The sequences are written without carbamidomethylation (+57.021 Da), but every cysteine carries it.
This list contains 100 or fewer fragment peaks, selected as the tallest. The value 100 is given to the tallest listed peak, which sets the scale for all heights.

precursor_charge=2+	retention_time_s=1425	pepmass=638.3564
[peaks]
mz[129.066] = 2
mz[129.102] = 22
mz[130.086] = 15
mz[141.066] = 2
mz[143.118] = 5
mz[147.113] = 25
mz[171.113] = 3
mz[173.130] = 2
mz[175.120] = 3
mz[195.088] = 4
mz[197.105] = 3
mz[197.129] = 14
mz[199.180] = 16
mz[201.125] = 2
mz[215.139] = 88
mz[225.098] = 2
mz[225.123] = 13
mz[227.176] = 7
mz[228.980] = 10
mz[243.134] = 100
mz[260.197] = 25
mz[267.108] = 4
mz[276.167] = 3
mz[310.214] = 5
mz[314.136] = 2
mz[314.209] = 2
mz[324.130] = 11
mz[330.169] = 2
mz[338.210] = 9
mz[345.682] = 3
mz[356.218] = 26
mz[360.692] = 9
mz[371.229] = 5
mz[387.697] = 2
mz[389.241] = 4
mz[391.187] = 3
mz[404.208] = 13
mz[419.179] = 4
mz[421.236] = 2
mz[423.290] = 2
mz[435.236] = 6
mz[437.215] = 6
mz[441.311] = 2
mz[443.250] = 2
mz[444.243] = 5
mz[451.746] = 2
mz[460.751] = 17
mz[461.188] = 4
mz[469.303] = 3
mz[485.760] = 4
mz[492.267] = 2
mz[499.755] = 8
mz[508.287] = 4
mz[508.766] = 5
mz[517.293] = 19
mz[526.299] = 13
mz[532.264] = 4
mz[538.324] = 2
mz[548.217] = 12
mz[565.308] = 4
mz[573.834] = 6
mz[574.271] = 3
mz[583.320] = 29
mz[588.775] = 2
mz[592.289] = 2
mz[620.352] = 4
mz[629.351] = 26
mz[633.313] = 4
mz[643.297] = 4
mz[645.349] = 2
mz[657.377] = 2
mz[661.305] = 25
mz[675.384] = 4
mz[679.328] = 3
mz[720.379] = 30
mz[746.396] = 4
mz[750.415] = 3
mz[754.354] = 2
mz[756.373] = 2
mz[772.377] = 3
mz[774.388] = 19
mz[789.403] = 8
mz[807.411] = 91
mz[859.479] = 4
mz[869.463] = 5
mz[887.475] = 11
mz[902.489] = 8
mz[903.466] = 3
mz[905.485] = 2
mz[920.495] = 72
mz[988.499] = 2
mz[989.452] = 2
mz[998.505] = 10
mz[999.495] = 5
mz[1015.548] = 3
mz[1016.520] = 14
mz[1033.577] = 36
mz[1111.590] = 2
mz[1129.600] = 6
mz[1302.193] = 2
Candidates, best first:
* ELIISHGHELK	99%
Elemental formula: C57H94N16O17
Calculated mass: 1274.6983 Da
Error: -0.0 ppm
Explained intensity: 83%
Backbone bonds with an ion: 10 of 10
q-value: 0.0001
Order taken from the database: none
Fragment matches: 147.11 (y1+); 260.20 (y2+); 389.24 (y3+); 526.30 (y4+); 583.32 (y5+); 720.38 (y6+); 360.69 (y6++); 807.41 (y7+); 404.21 (y7++); 920.50 (y8+); 460.75 (y8++); 1033.58 (y9+); 517.29 (y9++); 573.83 (y10++); 243.13 (b2+); 356.22 (b3+); 469.30 (b4+); 750.42 (b7+); 887.48 (b8+); 444.24 (b8++); 1016.52 (b9+); 508.77 (b9++); 1129.60 (b10+); 565.31 (b10++); 129.10 (y1-H2O+); 130.09 (y1-NH3+); 371.23 (y3-H2O+); 508.29 (y4-H2O+); 789.40 (y7-H2O+); 902.49 (y8-H2O+); 903.47 (y8-NH3+); 451.75 (y8-H2O++); 225.12 (b2-H2O+); 338.21 (b3-H2O+); 538.32 (b5-H2O+); 675.38 (b6-H2O+); 869.46 (b8-H2O+); 435.24 (b8-H2O++); 998.51 (b9-H2O+); 499.76 (b9-H2O++); 1111.59 (b10-H2O+); 215.14 (a2+); 441.31 (a4+); 859.48 (a8+); 629.35 (parent-H2O++); 173.13 (int(IS-CO)); 195.09 (int(HG)); 197.11 (int(SH-CO)); 199.18 (int(LI-CO)); 201.13 (int(IS)); 225.10 (int(SH)); 227.18 (int(LI)); 267.11 (int(HE)); 314.21 (int(IIS)); 324.13 (int(GHE)); 419.18 (int(SHGH)); 437.22 (int(GHEL)); 461.19 (int(HGHE))

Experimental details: The proteins underwent trypsin digestion. The fragmentation method was HCD, and the measurements were made on Orbitrap Exploris 480.